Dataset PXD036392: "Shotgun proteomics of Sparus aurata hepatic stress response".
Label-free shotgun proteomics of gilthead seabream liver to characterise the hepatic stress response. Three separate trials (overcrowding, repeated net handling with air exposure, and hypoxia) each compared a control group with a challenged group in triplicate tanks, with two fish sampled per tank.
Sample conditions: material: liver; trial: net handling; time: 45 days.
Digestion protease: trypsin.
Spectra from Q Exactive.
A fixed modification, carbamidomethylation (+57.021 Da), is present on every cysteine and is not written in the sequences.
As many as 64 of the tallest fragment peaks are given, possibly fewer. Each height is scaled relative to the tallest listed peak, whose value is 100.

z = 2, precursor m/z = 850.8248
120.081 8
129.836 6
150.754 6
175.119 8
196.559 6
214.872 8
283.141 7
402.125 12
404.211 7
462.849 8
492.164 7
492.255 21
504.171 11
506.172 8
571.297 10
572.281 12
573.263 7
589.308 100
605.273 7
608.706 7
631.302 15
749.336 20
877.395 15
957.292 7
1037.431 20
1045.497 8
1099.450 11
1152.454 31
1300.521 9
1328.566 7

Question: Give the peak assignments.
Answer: immonium F 120.081; y1 175.119; b4 402.125; y4 492.255; y5-NH3 572.281; y5 589.308; y6 749.336; y7 877.395; y8 1037.431; y9 1152.454

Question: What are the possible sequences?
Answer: DGNDFDCQCPPGYR
Posterior probability: 0.99

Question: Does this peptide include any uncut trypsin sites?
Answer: It has none.